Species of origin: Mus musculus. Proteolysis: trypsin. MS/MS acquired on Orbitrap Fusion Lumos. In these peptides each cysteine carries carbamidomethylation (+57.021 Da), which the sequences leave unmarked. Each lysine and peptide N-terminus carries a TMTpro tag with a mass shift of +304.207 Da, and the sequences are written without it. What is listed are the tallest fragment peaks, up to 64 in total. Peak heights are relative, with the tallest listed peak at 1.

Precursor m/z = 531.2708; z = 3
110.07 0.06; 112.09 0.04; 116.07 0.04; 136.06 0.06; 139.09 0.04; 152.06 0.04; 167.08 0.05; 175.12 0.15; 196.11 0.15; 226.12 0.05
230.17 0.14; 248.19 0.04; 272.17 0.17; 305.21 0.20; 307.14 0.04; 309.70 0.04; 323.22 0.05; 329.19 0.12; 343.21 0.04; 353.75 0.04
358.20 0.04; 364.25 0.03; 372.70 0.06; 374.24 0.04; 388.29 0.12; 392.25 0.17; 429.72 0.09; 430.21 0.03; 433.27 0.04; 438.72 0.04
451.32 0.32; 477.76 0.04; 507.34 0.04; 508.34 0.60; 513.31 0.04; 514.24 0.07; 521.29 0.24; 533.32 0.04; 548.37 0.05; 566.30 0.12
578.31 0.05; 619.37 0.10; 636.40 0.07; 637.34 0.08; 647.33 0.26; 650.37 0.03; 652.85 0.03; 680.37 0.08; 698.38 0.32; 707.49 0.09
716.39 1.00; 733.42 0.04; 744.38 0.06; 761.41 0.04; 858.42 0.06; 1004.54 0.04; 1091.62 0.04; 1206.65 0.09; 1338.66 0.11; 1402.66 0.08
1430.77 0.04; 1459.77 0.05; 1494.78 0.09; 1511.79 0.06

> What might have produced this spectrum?
SEGS[Phospho]PNQGK (prob. 0.99)

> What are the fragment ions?
451.32 -> y1 +K; 508.34 -> y2 +G; 636.40 -> y3 +Q; 392.25 -> b1 +S; 521.29 -> b2 +E; 578.31 -> b3 +G; 619.37 -> y3-NH3; 733.42 -> y4-NH3; 647.33 -> b4-H3PO4; 744.38 -> b5-H3PO4; 858.42 -> b6-H3PO4; 364.25 -> a1; 305.21 -> tag ion

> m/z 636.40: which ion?
Identity of m/z 636.40: y3 - the last 3 residues (QGK), charge 1+.

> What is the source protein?
Ribosome-binding protein 1 (Rrbp1, Q99PL5), residues 763 to 771.

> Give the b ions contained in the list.
b1, b2 and b3.

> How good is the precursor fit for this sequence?
With a calculated m/z of 531.2706, the error comes to +0.4 ppm.